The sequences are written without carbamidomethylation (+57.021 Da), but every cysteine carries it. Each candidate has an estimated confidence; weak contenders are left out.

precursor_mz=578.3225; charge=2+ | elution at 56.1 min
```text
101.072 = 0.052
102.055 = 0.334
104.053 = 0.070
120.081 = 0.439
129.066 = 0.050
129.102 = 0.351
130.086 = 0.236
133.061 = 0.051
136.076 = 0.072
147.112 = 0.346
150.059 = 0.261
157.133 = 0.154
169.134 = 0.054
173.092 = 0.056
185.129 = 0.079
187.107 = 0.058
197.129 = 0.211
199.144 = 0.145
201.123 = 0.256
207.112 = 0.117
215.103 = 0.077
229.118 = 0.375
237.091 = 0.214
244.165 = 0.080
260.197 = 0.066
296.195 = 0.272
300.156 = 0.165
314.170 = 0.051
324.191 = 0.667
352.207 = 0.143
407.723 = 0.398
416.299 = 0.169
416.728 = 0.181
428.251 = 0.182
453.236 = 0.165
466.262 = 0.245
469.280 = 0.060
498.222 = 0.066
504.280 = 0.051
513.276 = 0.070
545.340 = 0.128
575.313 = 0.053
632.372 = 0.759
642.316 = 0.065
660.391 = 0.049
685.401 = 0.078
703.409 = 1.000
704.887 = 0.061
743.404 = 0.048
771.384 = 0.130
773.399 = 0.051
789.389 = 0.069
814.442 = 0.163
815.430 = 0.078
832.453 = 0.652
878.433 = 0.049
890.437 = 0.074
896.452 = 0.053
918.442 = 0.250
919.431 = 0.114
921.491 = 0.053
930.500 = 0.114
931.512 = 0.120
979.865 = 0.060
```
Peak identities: 147.112 (y1 +K); 260.197 (y2 +L); 416.299 (y3 +R); 545.340 (y4 +E); 632.372 (y5 +S); 703.409 (y6 +A); 352.207 (y6++); 832.453 (y7 +E); 416.728 (y7++); 931.512 (y8 +V); 466.262 (y8++); 324.191 (b3 +(pyro)-QLV); 453.236 (b4 +E); 896.452 (b8); 129.102 (y1-H2O); 130.086 (y1-NH3); 685.401 (y6-H2O); 814.442 (y7-H2O); 815.430 (y7-NH3); 407.723 (y7-H2O++); 207.112 (b2-H2O); 878.433 (b8-H2O); 197.129 (a2); 296.195 (a3); 201.123 (int(VE-CO)); 229.118 (int(VE)); 300.156 (int(VEA)); 101.072 (Q immonium); 102.055 (E immonium)
Proposed peptide: (pyro)-QLVEASERLK 0.99
Modified residues: cyclisation to pyroglutamate on the N-terminus; Theoretical neutral mass: 1154.6295 Da; Precursor error: +0.8 ppm; Intensity explained: 69%; Protein: Serine/threonine-protein kinase MRCK beta (CDC42BPB, Q9Y5S2); Location: 548-557; Taxon: Homo sapiens; Order not shown by the fragments: Q1-L2

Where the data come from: Organism(s): Homo sapiens. Experimental condition: method: Q Exactive, LC-MS/MS. The protein sample was treated with trypsin for digestion. Acquired with HCD fragmentation.